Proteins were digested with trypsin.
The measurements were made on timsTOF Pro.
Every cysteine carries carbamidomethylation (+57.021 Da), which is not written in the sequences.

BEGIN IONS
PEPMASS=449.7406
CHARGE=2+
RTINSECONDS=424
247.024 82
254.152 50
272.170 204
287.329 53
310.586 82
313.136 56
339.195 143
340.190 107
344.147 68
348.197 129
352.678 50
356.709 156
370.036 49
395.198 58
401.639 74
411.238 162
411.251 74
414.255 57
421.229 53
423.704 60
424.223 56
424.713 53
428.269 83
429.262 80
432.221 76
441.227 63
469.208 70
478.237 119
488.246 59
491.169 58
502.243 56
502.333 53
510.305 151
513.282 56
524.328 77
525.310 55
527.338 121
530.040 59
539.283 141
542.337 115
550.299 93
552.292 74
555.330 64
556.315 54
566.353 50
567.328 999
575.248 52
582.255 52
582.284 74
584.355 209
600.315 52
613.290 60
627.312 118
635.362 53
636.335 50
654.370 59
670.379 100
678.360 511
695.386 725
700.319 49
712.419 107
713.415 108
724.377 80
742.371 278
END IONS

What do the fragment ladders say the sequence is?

The precursor at m/z 449.7406 with charge 2+ has a neutral mass of 897.467 Da.

y ladder as read from the C-terminus, with water plus a proton (19.018) as the base:
y2 272.170: +253.152 = a gap consistent with P + R
y3 428.269: +156.099 = R
y4 527.338: +99.069 = V
y5 584.355: +57.017 = G
y6 712.419: +128.064 = Q
Spacing between the final y ion and MH+: 186.05 = a gap consistent with A + D, or E + G

b series, read from the N-terminus, starting from a proton (1.007):
b? 627.312: +626.305 = unidentified residues
b? 724.377: +97.065 = P
Going from the last b ion to the whole peptide (MH+ minus water): 156.09 = R

Partial sequence: (186.05 Da)QGVRPR.

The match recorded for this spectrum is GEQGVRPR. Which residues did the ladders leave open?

- GE: calculated 186.064, observed 186.05
Peptide mass: 897.478 Da (calculated).

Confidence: 99%
Identified fragments:
y2	272.17
y3	428.27
y4	527.34
y5	584.36
y6	712.42
y6++	356.71
y7++	421.23
b6	627.31
b7	724.38
y3-NH3	411.25
y4-NH3	510.31
y5-NH3	567.33
y6-NH3	695.39
y6-NH3++	348.20
precursor-NH3++	441.23